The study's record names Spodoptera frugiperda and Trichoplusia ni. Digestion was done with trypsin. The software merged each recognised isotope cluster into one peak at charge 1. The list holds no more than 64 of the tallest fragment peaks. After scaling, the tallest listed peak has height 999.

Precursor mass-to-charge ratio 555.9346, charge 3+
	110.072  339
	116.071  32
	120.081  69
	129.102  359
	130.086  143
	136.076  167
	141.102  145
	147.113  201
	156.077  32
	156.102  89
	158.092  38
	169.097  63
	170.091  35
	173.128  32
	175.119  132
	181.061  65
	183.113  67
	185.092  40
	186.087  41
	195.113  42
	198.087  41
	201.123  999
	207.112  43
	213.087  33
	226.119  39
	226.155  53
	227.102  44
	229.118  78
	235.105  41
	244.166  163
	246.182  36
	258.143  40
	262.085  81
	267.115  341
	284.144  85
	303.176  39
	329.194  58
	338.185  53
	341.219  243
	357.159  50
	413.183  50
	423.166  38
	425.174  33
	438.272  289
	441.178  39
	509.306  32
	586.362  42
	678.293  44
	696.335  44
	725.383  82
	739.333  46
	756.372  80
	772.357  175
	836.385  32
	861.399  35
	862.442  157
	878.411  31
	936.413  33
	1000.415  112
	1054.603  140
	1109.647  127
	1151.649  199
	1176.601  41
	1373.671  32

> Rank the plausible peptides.
DINM(ox)SNIHSEAPPPK (confident, 99%)

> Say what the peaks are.
immonium H at 110.07, y1-H2O at 129.10, y1-NH3 at 130.09, AP-CO internal at 141.10, y1 at 147.11, AP internal at 169.10, PP internal at 195.11, a2 at 201.12, y2-H2O at 226.16, b2 at 229.12, y2 at 244.17, NM(ox) internal at 262.09, IHS internal at 338.19, y3 at 341.22, HSEA internal at 425.17, y4 at 438.27, y5 at 509.31, y7 at 725.38, y8 at 862.44, y11 at 1176.60

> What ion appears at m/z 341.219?
The m/z 341.219 peak is y3, meaning the last 3 residues (PPK), charge 1+.

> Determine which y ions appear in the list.
y1, y2, y3, y4, y5, y7, y8 and y11.

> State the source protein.
Epidermal growth factor receptor substrate 15-like 1 isoform X1 (LOC118265712, A0A9R0EUR6, Spodoptera frugiperda), residues 87 to 101 (shared; other genes: 1).